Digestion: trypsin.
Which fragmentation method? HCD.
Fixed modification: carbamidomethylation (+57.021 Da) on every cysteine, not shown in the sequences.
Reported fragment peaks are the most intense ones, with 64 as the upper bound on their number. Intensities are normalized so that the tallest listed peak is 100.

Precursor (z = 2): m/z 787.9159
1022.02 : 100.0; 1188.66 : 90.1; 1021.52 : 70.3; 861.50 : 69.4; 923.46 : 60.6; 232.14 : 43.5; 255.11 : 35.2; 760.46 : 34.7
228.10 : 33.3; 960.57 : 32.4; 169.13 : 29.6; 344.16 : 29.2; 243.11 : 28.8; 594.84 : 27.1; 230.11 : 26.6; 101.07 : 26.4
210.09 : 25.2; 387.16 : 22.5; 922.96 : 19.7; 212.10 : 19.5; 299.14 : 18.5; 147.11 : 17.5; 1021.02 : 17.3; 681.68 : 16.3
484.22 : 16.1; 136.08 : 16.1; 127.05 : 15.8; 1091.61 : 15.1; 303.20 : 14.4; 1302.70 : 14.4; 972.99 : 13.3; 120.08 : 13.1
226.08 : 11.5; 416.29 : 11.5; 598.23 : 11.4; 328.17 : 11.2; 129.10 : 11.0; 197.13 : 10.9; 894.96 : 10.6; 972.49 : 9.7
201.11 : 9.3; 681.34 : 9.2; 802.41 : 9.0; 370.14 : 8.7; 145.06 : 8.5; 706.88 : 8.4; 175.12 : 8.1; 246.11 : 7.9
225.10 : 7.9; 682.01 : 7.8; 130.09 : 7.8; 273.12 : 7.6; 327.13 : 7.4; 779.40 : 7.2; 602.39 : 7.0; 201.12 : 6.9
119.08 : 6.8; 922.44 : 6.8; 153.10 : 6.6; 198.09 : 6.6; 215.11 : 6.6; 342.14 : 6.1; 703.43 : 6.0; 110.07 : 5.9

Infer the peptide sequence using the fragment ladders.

Precursor m/z = 787.9159, charge = 2+, neutral mass = 1573.817 Da.

Reading from the C-terminal end, the y series starts at water plus a proton (19.018):
y1 147.11: +128.09 = K
y(n) 303.20: +156.09 = a mass that would fit R, or G + V
y(n) 416.29: +113.09 = L/I
y(n) 602.39: +186.10 = a mass that would fit S + V
y(n) 703.43: +101.04 = T
y(n) 760.46: +57.03 = G
y(n) 861.50: +101.04 = T
y(n) 960.57: +99.07 = V
y(n) 1091.61: +131.04 = M
y(n) 1188.66: +97.05 = P
y(n) 1302.70: +114.04 = N
Beyond the last y ion, up to the whole peptide (MH+): 272.12 = a gap that this step does not resolve

The b ions, taken from the N-terminus, build up from a proton (1.007):
b(n) 145.06: +144.05 = a mass that would fit G + S
b(n) 273.12: +128.06 = Q
b(n) 387.16: +114.04 = N
b(n) 484.22: +97.06 = P

Result: {144.05}QNPMVTGT{186.10}L{156.09}K, incomplete where a mass is shown. L is written for L/I.

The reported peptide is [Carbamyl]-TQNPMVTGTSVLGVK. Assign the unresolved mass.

144.05: [Carbamyl]-T, 144.053 by calculation
186.10: SV, 186.100 by calculation
156.09: GV, 156.090 by calculation
The peptide's calculated mass is 1573.813 Da.

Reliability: confident
Fragment ions:
101.07	immonium Q
129.10	y1-H2O
130.09	y1-NH3
145.06	b1
147.11	y1
228.10	int. GTS-H2O
246.11	int. GTS
255.11	b2-H2O
273.12	b2
303.20	y3
328.17	int. PMV
370.14	b3-NH3
387.16	b3
416.29	y4
484.22	b4
594.84	y12^2+
598.23	b5-NH3
602.39	y6
703.43	y7
706.88	y14-H2O^2+
760.46	y8
779.40	parent-NH3^2+
861.50	y9
960.57	y10
1091.61	y11
1188.66	y12
1302.70	y13